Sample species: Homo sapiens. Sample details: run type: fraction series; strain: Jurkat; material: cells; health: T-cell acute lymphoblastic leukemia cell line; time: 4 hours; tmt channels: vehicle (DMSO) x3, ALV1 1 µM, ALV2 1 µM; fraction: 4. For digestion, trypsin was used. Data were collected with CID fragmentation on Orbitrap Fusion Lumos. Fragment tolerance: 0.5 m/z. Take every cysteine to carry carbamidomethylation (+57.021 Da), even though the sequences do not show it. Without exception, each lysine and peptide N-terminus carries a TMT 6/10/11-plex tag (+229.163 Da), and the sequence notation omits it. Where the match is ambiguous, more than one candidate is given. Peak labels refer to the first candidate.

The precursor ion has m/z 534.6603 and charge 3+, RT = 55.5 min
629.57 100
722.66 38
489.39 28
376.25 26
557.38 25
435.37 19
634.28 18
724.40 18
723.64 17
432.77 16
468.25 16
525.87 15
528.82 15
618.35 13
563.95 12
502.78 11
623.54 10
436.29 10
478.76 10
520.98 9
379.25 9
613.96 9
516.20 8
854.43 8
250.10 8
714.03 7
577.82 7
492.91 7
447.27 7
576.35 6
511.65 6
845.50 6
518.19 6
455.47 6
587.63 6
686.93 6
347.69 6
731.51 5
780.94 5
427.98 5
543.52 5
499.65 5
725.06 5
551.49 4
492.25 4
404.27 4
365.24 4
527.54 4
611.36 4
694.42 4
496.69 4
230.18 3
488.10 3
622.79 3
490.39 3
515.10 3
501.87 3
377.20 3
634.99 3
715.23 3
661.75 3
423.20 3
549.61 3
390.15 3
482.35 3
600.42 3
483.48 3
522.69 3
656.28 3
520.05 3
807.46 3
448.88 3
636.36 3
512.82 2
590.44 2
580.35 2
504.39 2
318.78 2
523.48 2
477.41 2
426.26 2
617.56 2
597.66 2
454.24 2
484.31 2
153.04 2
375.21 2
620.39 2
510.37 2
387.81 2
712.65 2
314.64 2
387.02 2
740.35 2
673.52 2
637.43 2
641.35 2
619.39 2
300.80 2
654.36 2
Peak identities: y1 at 376.25, y2 at 489.39, y3 at 618.35, y4 at 731.51, y5 at 845.50, b4++ at 379.25, b7++ at 557.38, b8++ at 613.96, y6-H2O++ at 478.76, parent-H2O+++ at 528.82, y1 M+1 at 377.20, y2 M+1 at 490.39, y3 M+1 at 619.39
Putative peptide: LREENLELK
ID confidence: secure
Runners-up: -
Modified residues: only the fixed ones
Theoretical neutral mass: 1600.9554 Da
Precursor mass error: +2.3 ppm
Backbone bonds with an ion: 5 of 8
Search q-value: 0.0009
Protein match: TNFAIP3-interacting protein 1 (TNIP1, Q15025)
Taxon: Homo sapiens
Precursor neutral mass: 1600.959 Da
Order taken from the database: L1-E4